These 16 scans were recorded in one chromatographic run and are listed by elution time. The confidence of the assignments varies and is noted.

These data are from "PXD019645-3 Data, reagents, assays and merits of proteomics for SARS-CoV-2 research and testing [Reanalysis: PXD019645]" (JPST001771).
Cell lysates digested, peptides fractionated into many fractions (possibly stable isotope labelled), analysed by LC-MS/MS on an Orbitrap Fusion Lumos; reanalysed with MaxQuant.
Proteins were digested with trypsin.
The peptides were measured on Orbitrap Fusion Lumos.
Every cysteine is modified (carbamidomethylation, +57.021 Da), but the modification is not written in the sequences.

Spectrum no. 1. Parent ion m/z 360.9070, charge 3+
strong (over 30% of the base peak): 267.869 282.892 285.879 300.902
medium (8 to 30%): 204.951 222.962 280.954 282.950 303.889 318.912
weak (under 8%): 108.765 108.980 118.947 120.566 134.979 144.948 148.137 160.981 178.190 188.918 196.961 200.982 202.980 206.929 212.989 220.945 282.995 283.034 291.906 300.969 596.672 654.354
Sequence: unknown

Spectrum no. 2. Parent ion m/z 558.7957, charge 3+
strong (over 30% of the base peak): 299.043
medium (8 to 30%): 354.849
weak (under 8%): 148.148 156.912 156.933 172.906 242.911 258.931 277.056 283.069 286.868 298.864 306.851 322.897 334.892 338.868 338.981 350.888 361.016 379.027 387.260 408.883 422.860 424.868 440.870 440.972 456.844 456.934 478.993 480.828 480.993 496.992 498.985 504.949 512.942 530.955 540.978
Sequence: no peptide assigned

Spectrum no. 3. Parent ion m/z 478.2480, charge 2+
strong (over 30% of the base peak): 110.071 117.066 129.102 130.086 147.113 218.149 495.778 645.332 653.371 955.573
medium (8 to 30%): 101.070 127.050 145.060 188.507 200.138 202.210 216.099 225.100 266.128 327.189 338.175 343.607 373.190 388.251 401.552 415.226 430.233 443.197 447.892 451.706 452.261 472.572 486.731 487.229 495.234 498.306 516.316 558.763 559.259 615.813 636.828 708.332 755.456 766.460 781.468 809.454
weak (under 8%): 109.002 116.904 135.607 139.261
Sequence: not identified

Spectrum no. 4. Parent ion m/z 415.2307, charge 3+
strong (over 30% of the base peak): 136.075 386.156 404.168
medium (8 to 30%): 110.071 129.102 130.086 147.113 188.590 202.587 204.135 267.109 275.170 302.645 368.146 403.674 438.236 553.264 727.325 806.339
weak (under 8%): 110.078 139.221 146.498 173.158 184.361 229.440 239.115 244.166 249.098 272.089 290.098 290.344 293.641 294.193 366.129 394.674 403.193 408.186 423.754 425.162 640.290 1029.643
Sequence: no reliable match

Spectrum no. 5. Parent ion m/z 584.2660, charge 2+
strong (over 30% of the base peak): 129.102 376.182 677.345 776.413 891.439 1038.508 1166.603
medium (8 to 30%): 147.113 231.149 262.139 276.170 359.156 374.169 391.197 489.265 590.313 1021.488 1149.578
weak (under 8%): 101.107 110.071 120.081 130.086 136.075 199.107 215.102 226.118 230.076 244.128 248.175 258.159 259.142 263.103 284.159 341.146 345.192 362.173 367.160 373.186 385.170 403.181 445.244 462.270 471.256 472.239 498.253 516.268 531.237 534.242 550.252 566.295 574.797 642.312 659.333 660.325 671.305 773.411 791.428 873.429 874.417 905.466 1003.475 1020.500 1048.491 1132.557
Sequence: not identified

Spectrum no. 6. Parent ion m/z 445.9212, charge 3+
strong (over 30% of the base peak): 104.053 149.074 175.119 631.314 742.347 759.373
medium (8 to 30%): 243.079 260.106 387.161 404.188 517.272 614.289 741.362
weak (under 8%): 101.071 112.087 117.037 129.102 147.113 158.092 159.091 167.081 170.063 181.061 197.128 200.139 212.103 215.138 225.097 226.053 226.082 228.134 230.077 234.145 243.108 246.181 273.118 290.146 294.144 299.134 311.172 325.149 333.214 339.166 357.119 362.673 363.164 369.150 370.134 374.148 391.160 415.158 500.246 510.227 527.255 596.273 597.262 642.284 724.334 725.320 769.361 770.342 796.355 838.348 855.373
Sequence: unidentified

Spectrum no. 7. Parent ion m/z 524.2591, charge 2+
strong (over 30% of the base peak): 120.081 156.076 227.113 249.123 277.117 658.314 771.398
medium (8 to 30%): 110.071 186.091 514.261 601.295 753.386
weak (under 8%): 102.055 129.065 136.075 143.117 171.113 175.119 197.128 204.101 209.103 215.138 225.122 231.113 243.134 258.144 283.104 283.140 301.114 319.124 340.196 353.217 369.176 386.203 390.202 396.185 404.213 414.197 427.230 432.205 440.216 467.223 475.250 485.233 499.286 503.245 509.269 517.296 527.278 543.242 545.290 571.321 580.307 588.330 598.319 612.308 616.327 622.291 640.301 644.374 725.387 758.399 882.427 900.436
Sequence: FELSPDPSR, probability 0.45
Annotated peaks:
m/z 102.055: immonium E
m/z 120.081: immonium F
m/z 175.119: y1
m/z 215.138: int EL-CO
m/z 225.122: int EL-H2O
m/z 243.134: int EL
m/z 249.123: a2
m/z 277.117: b2
m/z 386.203: y7++
m/z 390.202: b3
m/z 640.301: y6-H2O
m/z 658.314: y6
m/z 753.386: y7-H2O
m/z 771.398: y7
m/z 882.427: y8-H2O
m/z 900.436: y8

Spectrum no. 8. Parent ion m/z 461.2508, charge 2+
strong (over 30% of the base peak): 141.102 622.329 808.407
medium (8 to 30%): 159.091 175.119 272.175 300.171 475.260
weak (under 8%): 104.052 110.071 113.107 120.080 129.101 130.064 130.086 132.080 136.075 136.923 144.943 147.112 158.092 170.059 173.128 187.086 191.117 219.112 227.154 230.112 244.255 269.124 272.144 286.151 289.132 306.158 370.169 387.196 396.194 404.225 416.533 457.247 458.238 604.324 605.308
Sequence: IWFATQR, probability 0.90
Monoisotopic mass: 920.4868 Da
Annotated peaks:
m/z 120.080: immonium F
m/z 158.092: y1-NH3
m/z 159.091: immonium W
m/z 175.119: y1
m/z 191.117: int FA-CO
m/z 219.112: int FA
m/z 230.112: int TQ
m/z 272.175: a2
m/z 286.151: y2-NH3
m/z 300.171: b2
m/z 387.196: y3-NH3
m/z 396.194: y6-NH3++
m/z 404.225: y3
m/z 457.247: y4-H2O
m/z 458.238: y4-NH3
m/z 475.260: y4
m/z 604.324: y5-H2O
m/z 605.308: y5-NH3
m/z 622.329: y5
m/z 808.407: y6

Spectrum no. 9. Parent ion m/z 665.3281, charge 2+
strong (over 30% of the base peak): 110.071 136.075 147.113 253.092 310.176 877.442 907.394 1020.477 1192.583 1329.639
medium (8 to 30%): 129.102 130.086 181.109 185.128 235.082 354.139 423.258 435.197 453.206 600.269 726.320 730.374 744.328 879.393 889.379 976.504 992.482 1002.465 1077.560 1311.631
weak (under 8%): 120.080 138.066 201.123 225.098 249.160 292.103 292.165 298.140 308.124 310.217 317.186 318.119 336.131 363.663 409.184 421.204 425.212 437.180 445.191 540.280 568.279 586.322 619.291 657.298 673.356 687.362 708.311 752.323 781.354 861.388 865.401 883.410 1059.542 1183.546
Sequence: not identified

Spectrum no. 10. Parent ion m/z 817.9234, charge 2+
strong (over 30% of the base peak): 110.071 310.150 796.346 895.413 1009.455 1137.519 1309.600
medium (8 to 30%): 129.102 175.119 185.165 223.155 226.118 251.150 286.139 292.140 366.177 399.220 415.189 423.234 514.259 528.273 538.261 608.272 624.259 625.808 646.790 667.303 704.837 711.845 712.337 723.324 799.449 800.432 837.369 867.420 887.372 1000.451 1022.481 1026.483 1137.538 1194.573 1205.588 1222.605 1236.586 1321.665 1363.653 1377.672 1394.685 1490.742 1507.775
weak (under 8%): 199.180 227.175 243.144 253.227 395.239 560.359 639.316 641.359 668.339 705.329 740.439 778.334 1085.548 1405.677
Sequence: unidentified

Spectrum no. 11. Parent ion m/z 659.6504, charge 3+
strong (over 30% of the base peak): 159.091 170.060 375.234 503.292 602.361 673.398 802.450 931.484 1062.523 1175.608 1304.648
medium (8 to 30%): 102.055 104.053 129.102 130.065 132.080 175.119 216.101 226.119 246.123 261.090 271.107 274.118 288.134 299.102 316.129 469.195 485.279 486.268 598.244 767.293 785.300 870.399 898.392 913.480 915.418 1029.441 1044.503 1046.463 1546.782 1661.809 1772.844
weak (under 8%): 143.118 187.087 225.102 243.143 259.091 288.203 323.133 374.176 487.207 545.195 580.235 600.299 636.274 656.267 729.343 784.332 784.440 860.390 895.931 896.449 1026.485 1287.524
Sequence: no confident match

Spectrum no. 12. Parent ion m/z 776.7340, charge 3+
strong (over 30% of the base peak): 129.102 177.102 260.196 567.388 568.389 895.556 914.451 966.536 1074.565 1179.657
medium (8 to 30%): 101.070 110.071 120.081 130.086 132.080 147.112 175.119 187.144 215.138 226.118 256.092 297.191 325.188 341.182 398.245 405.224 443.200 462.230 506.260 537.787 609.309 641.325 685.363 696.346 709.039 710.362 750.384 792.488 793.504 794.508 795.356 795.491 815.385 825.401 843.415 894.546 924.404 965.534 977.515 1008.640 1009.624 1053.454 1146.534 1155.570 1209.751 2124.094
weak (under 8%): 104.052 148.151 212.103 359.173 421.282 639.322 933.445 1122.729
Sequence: unassigned

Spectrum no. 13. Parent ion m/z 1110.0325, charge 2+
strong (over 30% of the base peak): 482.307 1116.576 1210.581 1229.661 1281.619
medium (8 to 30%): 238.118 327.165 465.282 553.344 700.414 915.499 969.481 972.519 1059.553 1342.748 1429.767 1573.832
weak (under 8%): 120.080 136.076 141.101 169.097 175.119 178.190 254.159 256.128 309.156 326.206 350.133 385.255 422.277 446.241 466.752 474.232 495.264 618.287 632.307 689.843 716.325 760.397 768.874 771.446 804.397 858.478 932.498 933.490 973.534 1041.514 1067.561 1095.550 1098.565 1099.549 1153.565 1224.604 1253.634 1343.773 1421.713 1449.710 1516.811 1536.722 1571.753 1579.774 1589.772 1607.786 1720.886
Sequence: unassigned
Seems to contain ions of: GPSPRPPATAYDAPASAFGSSLLGSGGSAFAPPLR (3+), giving y1 175.119, y3 385.255, y4 482.307, b5 495.264, y5 553.344, y6 700.414, y7 771.446, y8 858.478, y9 915.499, b10 932.498, y11 1059.553, y12 1116.576, b12 1210.581, y13 1229.661, b13 1281.619, y14 1342.748, b15 1449.710, y16 1516.811, y17 1573.832, b17 1607.786

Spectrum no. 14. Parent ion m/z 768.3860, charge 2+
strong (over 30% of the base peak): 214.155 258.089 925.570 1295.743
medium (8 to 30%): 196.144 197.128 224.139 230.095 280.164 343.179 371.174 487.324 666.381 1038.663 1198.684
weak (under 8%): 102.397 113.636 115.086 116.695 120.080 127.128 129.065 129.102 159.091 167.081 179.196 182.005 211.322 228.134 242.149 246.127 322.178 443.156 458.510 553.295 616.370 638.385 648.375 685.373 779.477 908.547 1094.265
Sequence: none found

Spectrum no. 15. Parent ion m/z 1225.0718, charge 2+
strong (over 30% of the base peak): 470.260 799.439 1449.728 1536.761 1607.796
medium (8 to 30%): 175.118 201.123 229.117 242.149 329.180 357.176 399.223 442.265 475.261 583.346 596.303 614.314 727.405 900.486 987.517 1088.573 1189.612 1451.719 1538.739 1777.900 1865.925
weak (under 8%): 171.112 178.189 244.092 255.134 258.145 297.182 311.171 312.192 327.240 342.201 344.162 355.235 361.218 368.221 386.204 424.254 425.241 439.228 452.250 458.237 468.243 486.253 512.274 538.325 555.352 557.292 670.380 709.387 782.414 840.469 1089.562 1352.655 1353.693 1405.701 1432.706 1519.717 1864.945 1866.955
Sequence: none found
Seems to contain ions of: DLLGAISGIASPYTTSTPNINSVR (2+), giving y1 175.118, b2 229.117, b3 342.201, y3 361.218, b4 399.223, b5 470.260, y4 475.261, b6 583.346, b7 670.380, y7 799.439, y8 900.486, y9 987.517, y10 1088.573, y11 1189.612, y13 1449.728, y14 1536.761, y15 1607.796, y17 1777.900, y18 1864.945

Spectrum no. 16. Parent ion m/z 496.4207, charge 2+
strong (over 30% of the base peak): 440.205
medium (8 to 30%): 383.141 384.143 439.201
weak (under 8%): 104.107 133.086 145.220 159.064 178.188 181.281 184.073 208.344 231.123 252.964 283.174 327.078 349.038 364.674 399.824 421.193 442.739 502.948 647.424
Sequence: none found